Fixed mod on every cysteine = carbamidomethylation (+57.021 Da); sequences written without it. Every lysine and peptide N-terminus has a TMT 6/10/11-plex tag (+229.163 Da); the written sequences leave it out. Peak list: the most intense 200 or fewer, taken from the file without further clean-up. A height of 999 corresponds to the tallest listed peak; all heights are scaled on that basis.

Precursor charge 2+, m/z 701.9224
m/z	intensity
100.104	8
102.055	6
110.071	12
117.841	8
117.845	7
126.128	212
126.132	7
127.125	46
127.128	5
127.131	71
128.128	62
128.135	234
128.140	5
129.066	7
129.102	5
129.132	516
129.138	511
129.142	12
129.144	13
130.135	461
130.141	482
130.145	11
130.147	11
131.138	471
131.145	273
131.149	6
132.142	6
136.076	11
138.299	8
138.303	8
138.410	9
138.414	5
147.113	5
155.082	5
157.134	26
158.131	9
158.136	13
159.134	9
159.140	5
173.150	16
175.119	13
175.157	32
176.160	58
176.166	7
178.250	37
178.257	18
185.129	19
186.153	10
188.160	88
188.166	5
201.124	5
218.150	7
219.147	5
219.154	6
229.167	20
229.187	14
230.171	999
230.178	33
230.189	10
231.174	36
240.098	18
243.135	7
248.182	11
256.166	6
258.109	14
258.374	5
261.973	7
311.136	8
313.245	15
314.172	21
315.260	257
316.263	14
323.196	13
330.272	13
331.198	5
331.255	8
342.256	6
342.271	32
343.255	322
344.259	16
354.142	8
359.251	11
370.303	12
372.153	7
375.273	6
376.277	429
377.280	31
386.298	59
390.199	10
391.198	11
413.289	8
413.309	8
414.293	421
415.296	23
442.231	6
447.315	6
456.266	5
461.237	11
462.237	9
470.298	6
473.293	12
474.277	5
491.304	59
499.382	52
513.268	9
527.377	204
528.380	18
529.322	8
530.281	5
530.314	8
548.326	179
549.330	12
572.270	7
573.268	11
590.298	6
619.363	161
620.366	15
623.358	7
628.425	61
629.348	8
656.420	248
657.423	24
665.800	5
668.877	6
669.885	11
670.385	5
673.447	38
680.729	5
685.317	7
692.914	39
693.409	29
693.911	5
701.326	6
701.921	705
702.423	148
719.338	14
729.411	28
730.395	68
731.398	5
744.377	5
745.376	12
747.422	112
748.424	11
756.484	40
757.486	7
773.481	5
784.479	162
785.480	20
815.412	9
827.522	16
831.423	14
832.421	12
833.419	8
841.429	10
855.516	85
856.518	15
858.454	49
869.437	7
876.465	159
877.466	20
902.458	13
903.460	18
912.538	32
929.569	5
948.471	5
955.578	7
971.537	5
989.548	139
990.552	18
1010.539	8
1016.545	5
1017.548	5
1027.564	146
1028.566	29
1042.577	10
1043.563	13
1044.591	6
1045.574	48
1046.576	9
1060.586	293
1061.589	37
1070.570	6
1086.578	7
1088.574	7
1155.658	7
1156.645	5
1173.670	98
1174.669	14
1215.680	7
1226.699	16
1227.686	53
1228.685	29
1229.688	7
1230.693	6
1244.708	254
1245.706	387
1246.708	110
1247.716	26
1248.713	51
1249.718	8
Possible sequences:
1. IALEQAGDK (prob. 99%)
Modifications: only the fixed ones
Elemental formula: C56[13C]8H109N13[15N]2O19
Theoretical neutral mass: 1401.8233 Da
Explained intensity: 82%
Bonds covered: 8 of 8
From protein: Bifunctional purine biosynthesis protein PurH (purH, B8FP05)
Measured neutral mass: 1401.830 Da
Order not fixed by the main ion series: none
Peak labels: 376.277 y1 +K | 491.304 y2 +D | 548.326 y3 +G | 619.363 y4 +A | 747.422 y5 +Q | 876.465 y6 +E | 989.548 y7 +L | 1060.586 y8 +A | 343.255 b1 +I | 414.293 b2 +A | 527.377 b3 +L | 656.420 b4 +E | 784.479 b5 +Q | 855.516 b6 +A | 912.538 b7 +G | 1027.564 b8 +D | 359.251 y1-NH3 | 473.293 y2-H2O | 474.277 y2-NH3 | 530.314 y3-H2O | 729.411 y5-H2O | 730.395 y5-NH3 | 858.454 y6-H2O | 971.537 y7-H2O | 1042.577 y8-H2O | 1043.563 y8-NH3 | 1010.539 b8-NH3 | 315.260 a1 | 386.298 a2 | 499.382 a3 | 628.425 a4 | 756.484 a5 | 827.522 a6 | 692.914 precursor-H2O²⁺ | 701.921 precursor²⁺ | 129.066 internal-AG | 157.134 internal-AL-CO | 185.129 internal-AL | 240.098 internal-EQ-H2O | 243.135 internal-LE | 258.109 internal-EQ | 314.172 internal-ALE | 372.153 internal-QAGD | 442.231 internal-ALEQ | 102.055 imm. E | 230.171 tag ion | 126.128 reporter | 126.132 reporter | 127.125 reporter | 127.128 reporter | 127.131 reporter | 128.128 reporter | 128.135 reporter | 128.140 reporter | 129.132 reporter | 129.138 reporter | 129.142 reporter | 129.144 reporter | 130.135 reporter | 130.141 reporter | 130.145 reporter | 130.147 reporter | 131.138 reporter | 131.145 reporter | 131.149 reporter | 132.142 reporter iso1 | 231.174 tag ion iso1 | 316.263 a1 iso1 | 344.259 b1 iso1 | 377.280 y1 iso1 | 415.296 b2 iso1 | 528.380 b3 iso1 | 549.330 y3 iso1 | 620.366 y4 iso1 | 657.423 b4 iso1 | 693.409 precursor-H2O²⁺ iso1 | 693.911 precursor-H2O²⁺ iso2 | 702.423 precursor²⁺ iso1 | 731.398 y5-NH3 iso1 | 748.424 y5 iso1 | 757.486 a5 iso1 | 785.480 b5 iso1 | 856.518 b6 iso1 | 877.466 y6 iso1 | 990.552 y7 iso1 | 1028.566 b8 iso1 | 1061.589 y8 iso1

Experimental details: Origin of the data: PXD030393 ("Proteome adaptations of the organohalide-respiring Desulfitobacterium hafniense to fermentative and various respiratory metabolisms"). The sample was taken from Desulfitobacterium hafniense DCB-2. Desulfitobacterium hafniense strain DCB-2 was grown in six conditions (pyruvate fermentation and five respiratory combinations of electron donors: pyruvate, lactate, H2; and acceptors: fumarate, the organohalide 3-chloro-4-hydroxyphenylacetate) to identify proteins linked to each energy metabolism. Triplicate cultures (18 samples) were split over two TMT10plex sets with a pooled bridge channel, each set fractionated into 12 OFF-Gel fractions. Experimental condition: strain: DCB-2; material: cells; extract: OFF-Gel peptide fraction; fraction: 01. Proteins were digested with trypsin. MS instrument: Orbitrap Fusion Lumos | fragmentation: HCD.